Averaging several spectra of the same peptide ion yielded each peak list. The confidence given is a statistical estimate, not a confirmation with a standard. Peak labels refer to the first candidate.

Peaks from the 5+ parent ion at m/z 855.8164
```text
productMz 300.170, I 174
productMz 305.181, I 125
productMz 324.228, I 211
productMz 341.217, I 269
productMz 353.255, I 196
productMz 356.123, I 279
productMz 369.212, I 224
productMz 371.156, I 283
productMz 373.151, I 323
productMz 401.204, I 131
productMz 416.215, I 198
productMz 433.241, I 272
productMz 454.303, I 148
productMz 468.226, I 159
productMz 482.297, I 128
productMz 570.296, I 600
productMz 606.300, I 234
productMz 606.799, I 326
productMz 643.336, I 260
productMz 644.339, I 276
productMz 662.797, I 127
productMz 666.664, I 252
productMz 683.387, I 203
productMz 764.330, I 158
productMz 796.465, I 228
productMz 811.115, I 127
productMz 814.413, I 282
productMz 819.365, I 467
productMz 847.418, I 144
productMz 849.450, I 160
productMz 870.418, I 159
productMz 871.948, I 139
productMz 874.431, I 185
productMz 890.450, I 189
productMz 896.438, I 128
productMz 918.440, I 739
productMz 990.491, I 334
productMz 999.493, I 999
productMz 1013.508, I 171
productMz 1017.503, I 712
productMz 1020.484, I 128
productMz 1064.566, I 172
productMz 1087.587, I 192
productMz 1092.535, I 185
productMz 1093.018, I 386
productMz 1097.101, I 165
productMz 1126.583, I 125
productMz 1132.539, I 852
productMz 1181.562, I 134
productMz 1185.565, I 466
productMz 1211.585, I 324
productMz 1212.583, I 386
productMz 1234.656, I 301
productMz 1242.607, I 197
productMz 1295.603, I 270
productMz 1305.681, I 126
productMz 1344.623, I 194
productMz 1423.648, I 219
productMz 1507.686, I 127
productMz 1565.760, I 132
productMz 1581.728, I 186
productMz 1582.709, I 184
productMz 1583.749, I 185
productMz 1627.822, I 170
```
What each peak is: y3+ +GTK at 305.18, y4+ +Q at 433.24, y5+ +H at 570.30, y6+ +I at 683.39, y7+ +L at 796.47, y9+ +YQ at 1087.59, y10+ +F at 1234.66, y11+ +A at 1305.68, y14+ +GQH at 1627.82, y14++ at 814.41, y15++ +N[+0.9840] at 871.95, y18++ +PGT at 999.49, y18+++ at 666.66, y20++ +GE at 1092.54, y21++ +W at 1185.57, b7+ at 819.37, b8+ +V at 918.44, b9+ +V at 1017.50, b10+ +D at 1132.54, b11+ +Y at 1295.60, b14+ +Q[+0.9840]TG at 1582.71, y4-NH3+ at 416.22, y11-H2O++ at 644.34, y18-H2O++ at 990.49, b13-H2O+ at 1507.69, b25-NH3++ at 1344.62, a8+ at 890.45, IW internal at 300.17, PII internal at 324.23, TGPI internal at 369.21, PGTN[+0.9840] internal at 371.16, WGE internal at 373.15, y20++ iso1 at 1093.02
Suggested sequence: YVDRNGNVVDYQ[+0.9840]TGPIIWGEPGTN[+0.9840]GQHAFYQLIHQGTK
Chance of being right: 0.98
Calculated monoisotopic mass: 4274.0457 Da

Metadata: organism=Escherichia coli. Fragmentation: HCD.